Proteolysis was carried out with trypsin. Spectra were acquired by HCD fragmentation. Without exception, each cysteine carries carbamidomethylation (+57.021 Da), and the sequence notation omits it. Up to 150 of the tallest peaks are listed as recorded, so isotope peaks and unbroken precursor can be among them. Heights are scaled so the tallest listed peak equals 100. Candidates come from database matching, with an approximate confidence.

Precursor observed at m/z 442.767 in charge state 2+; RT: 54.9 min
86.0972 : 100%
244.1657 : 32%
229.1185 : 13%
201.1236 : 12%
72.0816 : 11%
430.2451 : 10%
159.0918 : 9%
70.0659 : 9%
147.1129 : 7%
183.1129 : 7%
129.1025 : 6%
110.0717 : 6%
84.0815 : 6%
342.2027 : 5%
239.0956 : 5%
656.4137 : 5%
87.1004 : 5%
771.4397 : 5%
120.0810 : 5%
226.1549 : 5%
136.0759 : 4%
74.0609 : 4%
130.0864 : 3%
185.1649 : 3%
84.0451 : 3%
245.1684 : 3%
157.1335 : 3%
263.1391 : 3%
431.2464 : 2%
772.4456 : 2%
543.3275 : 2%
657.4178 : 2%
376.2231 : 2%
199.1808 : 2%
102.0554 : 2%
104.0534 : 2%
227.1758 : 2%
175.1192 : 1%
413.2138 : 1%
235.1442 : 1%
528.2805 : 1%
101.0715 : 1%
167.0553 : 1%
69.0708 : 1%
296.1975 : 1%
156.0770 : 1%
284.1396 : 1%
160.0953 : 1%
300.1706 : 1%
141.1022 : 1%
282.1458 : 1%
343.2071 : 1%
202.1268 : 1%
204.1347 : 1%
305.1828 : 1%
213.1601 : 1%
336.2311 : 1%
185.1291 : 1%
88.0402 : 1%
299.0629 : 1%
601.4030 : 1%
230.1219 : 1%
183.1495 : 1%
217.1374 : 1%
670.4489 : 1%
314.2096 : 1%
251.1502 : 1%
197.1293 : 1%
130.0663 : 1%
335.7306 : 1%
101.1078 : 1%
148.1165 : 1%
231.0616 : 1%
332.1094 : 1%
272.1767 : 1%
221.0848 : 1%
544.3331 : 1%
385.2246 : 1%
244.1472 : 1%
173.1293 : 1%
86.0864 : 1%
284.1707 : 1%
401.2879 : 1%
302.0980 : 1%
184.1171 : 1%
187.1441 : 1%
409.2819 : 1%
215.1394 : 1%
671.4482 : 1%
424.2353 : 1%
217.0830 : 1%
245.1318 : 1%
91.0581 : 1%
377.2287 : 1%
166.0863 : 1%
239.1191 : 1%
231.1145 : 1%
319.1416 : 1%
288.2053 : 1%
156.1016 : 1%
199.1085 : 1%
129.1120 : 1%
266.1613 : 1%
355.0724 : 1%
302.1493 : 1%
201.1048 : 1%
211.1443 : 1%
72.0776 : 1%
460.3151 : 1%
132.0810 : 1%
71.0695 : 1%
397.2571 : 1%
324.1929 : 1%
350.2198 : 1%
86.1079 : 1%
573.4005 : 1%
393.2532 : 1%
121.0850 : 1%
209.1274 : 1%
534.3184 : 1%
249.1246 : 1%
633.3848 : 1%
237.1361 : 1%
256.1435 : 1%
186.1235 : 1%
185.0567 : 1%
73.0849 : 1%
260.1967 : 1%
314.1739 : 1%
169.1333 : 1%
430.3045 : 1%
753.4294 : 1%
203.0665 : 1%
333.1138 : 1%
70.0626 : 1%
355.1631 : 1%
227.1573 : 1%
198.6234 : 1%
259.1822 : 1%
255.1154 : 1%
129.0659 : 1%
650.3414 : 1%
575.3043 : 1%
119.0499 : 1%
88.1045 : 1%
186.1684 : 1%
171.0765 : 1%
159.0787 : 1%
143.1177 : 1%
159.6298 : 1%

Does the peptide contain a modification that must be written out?
Negative.

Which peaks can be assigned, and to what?
147.1129 = y1 +K; 244.1657 = y2 +P; 430.2451 = y3 +W; 543.3275 = y4 +I; 656.4137 = y5 +L; 771.4397 = y6 +D; 229.1185 = b2 +LD; 342.2027 = b3 +L; 129.1025 = y1-H2O; 130.0864 = y1-NH3; 226.1549 = y2-H2O; 753.4294 = y6-H2O; 324.1929 = b3-H2O; 201.1236 = a2; 314.2096 = a3; 199.1808 = internal LI-CO; 227.1758 = internal LI; 256.1435 = internal WP-CO; 272.1767 = internal IW-CO; 284.1396 = internal WP; 300.1706 = internal IW; 528.2805 = internal DLIW; 70.0659 = imm. P; 84.0815 = imm. K-NH3; 86.0972 = imm. L/I; 88.0402 = imm. D; 101.1078 = imm. K; 159.0918 = imm. W; 71.0695 = imm. P M+1; 87.1004 = imm. L/I M+1; 88.1045 = imm. L/I M+2; 148.1165 = y1 M+1; 160.0953 = imm. W M+1; 202.1268 = a2 M+1; 227.1573 = y2-H2O M+1; 230.1219 = b2 M+1; 245.1684 = y2 M+1; 343.2071 = b3 M+1; 431.2464 = y3 M+1; 544.3331 = y4 M+1; 657.4178 = y5 M+1; 772.4456 = y6 M+1

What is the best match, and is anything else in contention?
#1 LDLIWPK, secure, 99%
Probable co-eluting peptide: YVLMITDDAIVHLHK (4+, m/z 442.74): 263.1391 = b2; 284.1707 = y2; 376.2231 = b3; 397.2571 = y3; 534.3184 = y4; 633.3848 = y5